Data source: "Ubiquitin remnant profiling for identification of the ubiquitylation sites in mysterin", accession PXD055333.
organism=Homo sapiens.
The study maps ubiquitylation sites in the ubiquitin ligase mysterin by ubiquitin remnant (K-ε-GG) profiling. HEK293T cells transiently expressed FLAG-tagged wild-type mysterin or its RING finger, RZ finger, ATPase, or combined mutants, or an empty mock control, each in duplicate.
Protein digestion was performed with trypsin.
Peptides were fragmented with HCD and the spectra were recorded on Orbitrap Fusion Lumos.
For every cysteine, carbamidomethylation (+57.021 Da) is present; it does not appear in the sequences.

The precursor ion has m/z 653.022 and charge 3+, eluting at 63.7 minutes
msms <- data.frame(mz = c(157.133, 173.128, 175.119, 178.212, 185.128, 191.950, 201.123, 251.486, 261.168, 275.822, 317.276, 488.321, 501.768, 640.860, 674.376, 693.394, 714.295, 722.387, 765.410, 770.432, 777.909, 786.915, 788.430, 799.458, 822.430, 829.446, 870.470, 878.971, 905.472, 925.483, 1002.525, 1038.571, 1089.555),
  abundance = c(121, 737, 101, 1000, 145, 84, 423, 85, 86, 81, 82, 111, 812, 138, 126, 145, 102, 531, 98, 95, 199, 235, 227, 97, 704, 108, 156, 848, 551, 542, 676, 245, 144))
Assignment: SILAEYK[+114.0429]IHNADVTLR
Estimated probability: 99%
Modified residues: a diglycine remnant of ubiquitin on K7; Molecular formula: C86H141N25O27; Matched intensity: 57%; Backbone bonds with an ion: 11 of 15; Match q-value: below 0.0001; Species: Homo sapiens; Measured neutral mass: 1956.044 Da
Interpreted peaks: 157.133 -> internal-LA-CO, 173.128 -> a2, 175.119 -> y1, 185.128 -> internal-LA, 201.123 -> b2, 488.321 -> y4, 640.860 -> y10++, 674.376 -> y6, 722.387 -> y11++, 777.909 -> y12-H2O++, 786.915 -> y12++, 788.430 -> y7, 822.430 -> y13++, 870.470 -> y14-NH3++, 878.971 -> y14++, 925.483 -> y8, 1038.571 -> y9